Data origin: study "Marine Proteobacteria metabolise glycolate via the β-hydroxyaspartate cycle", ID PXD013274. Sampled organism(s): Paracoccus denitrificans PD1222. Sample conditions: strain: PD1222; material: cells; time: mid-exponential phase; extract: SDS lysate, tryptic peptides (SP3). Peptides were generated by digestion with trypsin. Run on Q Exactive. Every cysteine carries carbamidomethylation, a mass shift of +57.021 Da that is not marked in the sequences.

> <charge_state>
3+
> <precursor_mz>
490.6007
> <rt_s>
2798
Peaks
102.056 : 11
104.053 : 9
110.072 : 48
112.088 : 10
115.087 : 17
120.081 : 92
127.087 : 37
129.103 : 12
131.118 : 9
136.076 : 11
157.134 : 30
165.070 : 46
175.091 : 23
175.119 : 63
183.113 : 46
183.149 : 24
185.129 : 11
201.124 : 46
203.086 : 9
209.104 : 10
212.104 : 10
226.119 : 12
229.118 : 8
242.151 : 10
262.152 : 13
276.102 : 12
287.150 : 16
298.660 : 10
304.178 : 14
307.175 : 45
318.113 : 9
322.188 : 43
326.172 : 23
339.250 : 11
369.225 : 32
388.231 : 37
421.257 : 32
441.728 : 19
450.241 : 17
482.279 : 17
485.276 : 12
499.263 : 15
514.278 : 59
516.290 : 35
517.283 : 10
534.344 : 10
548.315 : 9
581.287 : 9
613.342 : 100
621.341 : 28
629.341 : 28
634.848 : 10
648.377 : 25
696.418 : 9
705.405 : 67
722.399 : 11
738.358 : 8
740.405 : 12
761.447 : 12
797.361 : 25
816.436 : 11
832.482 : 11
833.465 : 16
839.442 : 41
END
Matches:
1. EVFRPIDPQNVR (prob. 0.99)
Modifications: none; Elemental formula: C65H104N20O19; Monoisotopic mass: 1468.7787 Da; Backbone bonds with an ion: 6 of 11; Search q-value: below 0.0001; Source protein: Cysteine--tRNA ligase (cysS, A1B9D5); Location: 15-26; Protein's organism: Paracoccus denitrificans; Observed mass: 1468.780 Da; Order taken from the database: E1-V2, F3-P5, I6-D7, N10-V11
Peak labels: 613.34: y5; 120.08: imm F; 175.12: y1; 514.28: b4-H2O; 201.12: a2; 307.18: y5^2+; 839.44: b7-H2O; 388.23: y3; 516.29: y4; 621.34: y10^2+; 629.34: b5; 326.17: int(PID); 499.26: y4-NH3; 304.18: int(FR); 226.12: int(PQ); 102.06: a1; 298.66: y5-NH3^2+; 112.09: imm R-NH3; 229.12: b2